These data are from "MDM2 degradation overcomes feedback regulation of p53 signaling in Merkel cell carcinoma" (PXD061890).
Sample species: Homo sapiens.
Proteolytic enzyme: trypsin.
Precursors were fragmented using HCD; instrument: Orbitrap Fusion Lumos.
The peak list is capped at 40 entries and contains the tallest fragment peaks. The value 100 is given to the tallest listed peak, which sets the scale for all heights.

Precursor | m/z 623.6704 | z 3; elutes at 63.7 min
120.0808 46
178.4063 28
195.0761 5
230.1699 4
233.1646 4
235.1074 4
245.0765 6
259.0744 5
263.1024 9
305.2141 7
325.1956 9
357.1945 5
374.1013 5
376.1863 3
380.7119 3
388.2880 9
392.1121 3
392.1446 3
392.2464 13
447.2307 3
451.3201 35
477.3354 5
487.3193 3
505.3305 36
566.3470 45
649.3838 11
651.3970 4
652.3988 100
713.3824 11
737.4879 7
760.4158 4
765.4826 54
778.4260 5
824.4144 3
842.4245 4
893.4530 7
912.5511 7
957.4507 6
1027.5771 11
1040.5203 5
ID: (+304.21)-SIFIFDEM(+15.99)DK(+304.21)
Reliability: probable
Alternative assignments: (+304.21)-SLFLFDEM(+15.99)DK(+304.21), outside chance
Mass alone cannot separate the I and L versions.
PTMs: a TMTpro tag on the N-terminus, oxidation on M8 and a TMTpro tag on K10 | Formula: C73[13C]14H135N13[15N]4O25S | Calculated mass: 1867.9887 Da | Intensity explained: 87% | Residues the ladder does not order: none
Assigned peaks for the first candidate:
b3+	652.3988
b4+	765.4826
immonium F	120.0808
y2+	566.3470
b2+	505.3305
y1+	451.3201
b1+	392.2464
y3-CH4SO+	649.3838
b6+	1027.5771
y3+	713.3824
internal FD	263.1024
y3-CH4SO++	325.1956
y5-CH4SO+	893.4530
cleaved tag	305.2141
a4+	737.4879
b5+	912.5511
internal DE	245.0765
y5+	957.4507
y3++	357.1945
y4-CH4SO+	778.4260
y6-CH4SO+	1040.5203
internal DEM(+15.99)-H2O	374.1013
a2+	477.3354
y4+	842.4245
internal FD-CO	235.1074
b2-H2O+	487.3193
internal FDE	392.1446
y4-H2O+	824.4144
internal IFD	376.1863
internal DEM(+15.99)	392.1121